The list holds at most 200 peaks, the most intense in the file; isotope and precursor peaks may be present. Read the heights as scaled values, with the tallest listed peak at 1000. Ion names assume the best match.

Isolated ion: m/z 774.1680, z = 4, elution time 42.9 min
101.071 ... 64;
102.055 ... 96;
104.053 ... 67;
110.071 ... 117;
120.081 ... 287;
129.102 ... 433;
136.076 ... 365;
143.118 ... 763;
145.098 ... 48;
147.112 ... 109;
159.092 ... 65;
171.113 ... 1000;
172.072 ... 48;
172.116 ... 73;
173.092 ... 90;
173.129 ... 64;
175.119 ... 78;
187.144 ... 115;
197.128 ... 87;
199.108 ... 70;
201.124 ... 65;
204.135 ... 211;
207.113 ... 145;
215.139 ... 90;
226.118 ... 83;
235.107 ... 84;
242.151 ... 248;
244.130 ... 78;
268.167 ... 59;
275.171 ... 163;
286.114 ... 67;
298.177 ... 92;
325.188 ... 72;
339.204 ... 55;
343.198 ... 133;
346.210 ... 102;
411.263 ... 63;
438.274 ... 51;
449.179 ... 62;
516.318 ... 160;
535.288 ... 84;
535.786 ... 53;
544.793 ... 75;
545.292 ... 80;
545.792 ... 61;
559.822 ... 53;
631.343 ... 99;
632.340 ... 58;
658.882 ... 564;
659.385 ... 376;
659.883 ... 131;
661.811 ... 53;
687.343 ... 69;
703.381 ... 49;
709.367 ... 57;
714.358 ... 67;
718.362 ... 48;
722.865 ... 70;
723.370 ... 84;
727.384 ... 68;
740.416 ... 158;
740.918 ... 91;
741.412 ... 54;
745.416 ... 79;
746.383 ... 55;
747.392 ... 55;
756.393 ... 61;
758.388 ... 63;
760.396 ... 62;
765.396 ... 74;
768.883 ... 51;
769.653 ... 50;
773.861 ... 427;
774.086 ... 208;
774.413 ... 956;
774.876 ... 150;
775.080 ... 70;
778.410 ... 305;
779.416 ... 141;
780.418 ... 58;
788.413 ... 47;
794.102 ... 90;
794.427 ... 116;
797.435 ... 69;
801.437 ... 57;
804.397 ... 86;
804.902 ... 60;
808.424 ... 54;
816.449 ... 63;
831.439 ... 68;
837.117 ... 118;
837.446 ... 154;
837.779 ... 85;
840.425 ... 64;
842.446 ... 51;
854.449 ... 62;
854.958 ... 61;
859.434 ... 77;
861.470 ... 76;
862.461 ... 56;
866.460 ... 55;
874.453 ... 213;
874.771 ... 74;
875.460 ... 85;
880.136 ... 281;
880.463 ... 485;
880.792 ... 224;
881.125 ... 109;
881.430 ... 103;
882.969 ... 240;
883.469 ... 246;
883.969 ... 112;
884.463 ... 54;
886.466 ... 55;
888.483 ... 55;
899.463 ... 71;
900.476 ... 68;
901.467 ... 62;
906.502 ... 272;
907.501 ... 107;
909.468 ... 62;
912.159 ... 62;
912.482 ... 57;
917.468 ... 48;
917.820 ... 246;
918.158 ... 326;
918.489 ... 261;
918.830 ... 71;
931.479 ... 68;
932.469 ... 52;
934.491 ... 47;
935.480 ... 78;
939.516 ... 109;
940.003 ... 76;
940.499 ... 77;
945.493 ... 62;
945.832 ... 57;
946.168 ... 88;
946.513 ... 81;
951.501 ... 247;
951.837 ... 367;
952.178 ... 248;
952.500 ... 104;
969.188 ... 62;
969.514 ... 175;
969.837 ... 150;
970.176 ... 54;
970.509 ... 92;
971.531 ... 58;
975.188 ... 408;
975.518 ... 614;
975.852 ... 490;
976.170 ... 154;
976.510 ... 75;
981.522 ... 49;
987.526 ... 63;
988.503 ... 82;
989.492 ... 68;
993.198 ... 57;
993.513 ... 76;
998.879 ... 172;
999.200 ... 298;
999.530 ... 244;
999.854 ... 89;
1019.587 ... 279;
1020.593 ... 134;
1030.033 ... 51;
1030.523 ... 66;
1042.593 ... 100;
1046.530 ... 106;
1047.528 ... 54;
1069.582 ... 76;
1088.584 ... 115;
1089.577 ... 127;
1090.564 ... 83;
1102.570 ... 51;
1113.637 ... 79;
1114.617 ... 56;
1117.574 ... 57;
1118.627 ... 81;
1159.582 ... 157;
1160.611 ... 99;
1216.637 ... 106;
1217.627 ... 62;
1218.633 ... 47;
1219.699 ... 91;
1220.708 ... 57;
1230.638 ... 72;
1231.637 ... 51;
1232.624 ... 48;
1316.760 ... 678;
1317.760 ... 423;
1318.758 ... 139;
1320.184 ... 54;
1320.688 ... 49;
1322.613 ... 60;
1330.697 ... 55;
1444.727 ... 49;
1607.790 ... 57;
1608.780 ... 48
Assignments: 147.112 is y1+ +K, 204.135 is y2+ +G, 275.171 is y3+ +A, 346.210 is y4+ +A, 516.318 is y6+ +GL, 631.343 is y7+ +D, 778.410 is y8+ +F, 906.502 is y9+ +K, 1019.587 is y10+ +L, 559.822 is y11++ +V, 1219.699 is y12+ +T, 1316.760 is y13+ +P, 658.882 is y13++, 740.416 is y14++ +Y, 797.435 is y15++ +N, 854.449 is y16++ +N, 882.969 is y17++ +G, 939.516 is y18++ +I, 794.102 is y22+++, 837.117 is y23+++ +E, 880.136 is y24+++ +E, 917.820 is y25+++ +L, 951.501 is y26+++ +T, 975.188 is y27+++ +A, 998.879 is y28+++ +A, 171.113 is b2+ +VA, 242.151 is b3+ +A, 343.198 is b4+ +T, 714.358 is b7+ +LEE, 1069.582 is b10+ +ARQ, 535.288 is b10++, 1216.637 is b11+ +F, 988.503 is b18++, 129.102 is y1-H2O+, 760.396 is y8-H2O+, 888.483 is y9-H2O+, 874.453 is y17-NH3++, 325.188 is b4-H2O+, 438.274 is b5-H2O+, 143.118 is a2+, 769.653 is p-H2O++++, 145.098 is internal-AT-CO, 172.072 is internal-GN, 173.092 is internal-AT, 173.129 is internal-TV-CO, 187.144 is internal-TL-CO, 197.128 is internal-TL-H2O, 199.108 is internal-PT, 201.124 is internal-TV, 215.139 is internal-TL, 226.118 is internal-AAT-H2O, 244.130 is internal-AAT, 286.114 is internal-GNN, 298.177 is internal-PTV, 411.263 is internal-PTVL, 449.179 is internal-GNNY, 101.071 is imm Q, 102.055 is imm E, 120.081 is imm F, 136.076 is imm Y, 172.116 is b2+ 13C, 535.786 is b10++ 13C, 632.340 is y7+ 13C, 659.385 is y13++ 13C, 659.883 is y13++ 13C2, 740.918 is y14++ 13C, 779.416 is y8+ 13C, 780.418 is y8+ 13C2, 837.446 is y23+++ 13C, 837.779 is y23+++ 13C2, 854.958 is y16++ 13C, 880.463 is y24+++ 13C, 880.792 is y24+++ 13C2, 881.125 is y24+++ 13C3, 883.469 is y17++ 13C, 883.969 is y17++ 13C2, 884.463 is y17++ 13C3, 907.501 is y9+ 13C, 918.158 is y25+++ 13C, 918.489 is y25+++ 13C2, 918.830 is y25+++ 13C3, 951.837 is y26+++ 13C, 952.178 is y26+++ 13C2, 975.518 is y27+++ 13C, 975.852 is y27+++ 13C2, 1020.593 is y10+ 13C, 1220.708 is y12+ 13C, 1317.760 is y13+ 13C, 1318.758 is y13+ 13C2
Suggested sequence: VAATLEEARQFIGNNYPTVLKFDGLAAGK
How sure: 0.99
Formula: C140H221N37O42 | Calculated mass: 3092.6295 Da | Bonds covered: 25 of 28 | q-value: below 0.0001 | Protein: Phosphoribosylamine--glycine ligase (purD, B2UN65) | Location: 122-150

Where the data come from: Source organism: Akkermansia muciniphila ATCC BAA-835. Sample details: strain: MucT (ATCC BAA-835); material: cells; medium: basal medium; treatment: vehicle control; time: 12 h. Protein cleavage by trypsin. Spectra from Orbitrap Exploris 480, fragmentation method HCD.